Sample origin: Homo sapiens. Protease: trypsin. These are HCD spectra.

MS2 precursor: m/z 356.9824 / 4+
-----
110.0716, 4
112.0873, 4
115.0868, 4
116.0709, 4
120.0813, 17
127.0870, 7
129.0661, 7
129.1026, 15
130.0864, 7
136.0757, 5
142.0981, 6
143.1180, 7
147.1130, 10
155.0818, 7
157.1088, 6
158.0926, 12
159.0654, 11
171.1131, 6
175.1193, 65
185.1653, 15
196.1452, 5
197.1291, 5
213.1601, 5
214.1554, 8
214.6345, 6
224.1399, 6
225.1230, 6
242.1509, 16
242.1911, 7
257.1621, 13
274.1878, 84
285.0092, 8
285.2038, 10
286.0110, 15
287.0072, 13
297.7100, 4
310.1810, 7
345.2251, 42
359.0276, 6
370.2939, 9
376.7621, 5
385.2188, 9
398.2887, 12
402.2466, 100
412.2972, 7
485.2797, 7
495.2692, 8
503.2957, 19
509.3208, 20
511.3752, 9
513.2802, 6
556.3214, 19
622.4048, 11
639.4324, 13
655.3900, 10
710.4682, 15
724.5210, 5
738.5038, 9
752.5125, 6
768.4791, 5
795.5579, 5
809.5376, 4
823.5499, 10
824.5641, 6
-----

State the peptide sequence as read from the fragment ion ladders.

The precursor sits at m/z 356.9824 with charge 4+, so the neutral mass is 1423.900 Da.

y ladder as read from the C-terminus, with water plus a proton (19.018) as the base:
y1 175.1193: +156.1015 = R
y2 274.1878: +99.0685 = V
y3 345.2251: +71.0373 = A
y4 402.2466: +57.0215 = G
y5 503.2957: +101.0491 = T
Difference between MH+ and the last y ion: 921.61 = an unresolved gap

Starting from a proton (1.007), the b series reads from the N-terminus:
b2 285.2038: +284.1965 = a gap, perhaps K + R
b3 398.2887: +113.0849 = L/I
b4 511.3752: +113.0865 = L/I
b5 639.4324: +128.0572 = Q
b6 752.5125: +113.0801 = L/I

b 752.5125 plus y 503.2957 differs from the neutral mass plus two protons by 170.11 = a gap, perhaps A + V, or G + L/I

Reading, N- to C-terminus: (284.1965 Da)LLQL(170.11 Da)TGAVR (unresolved stretches are given as masses). L stands for leucine or isoleucine, which have the same mass.

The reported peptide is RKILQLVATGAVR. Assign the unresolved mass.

284.1965 = RK (calculated 284.196)
170.11 = VA (calculated 170.106)
The peptide's calculated mass is 1423.899 Da.

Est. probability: 99%
Fragment matches: 402.2466 -> y4+, 274.1878 -> y2+, 175.1193 -> y1+, 345.2251 -> y3+, 556.3214 -> y6-H2O+, 503.2957 -> y5+, 242.1509 -> int LQ, 185.1653 -> int LV-CO, 257.1621 -> y2-NH3+, 639.4324 -> b5+, 398.2887 -> b3+, 158.0926 -> y1-NH3+, 622.4048 -> b5-NH3+, 285.2038 -> b2+, 655.3900 -> y7-H2O+, 511.3752 -> b4+, 370.2939 -> a3+, 385.2188 -> y4-NH3+, 214.1554 -> int LQ-CO, 485.2797 -> y5-H2O+, 143.1180 -> int VA-CO, 129.0661 -> int GA, 752.5125 -> b6+, 157.1088 -> y1-H2O+, 171.1131 -> int VA, 768.4791 -> y8-H2O+, 213.1601 -> int LV, 376.7621 -> b6++, 724.5210 -> a6+, 112.0873 -> imm. R-NH3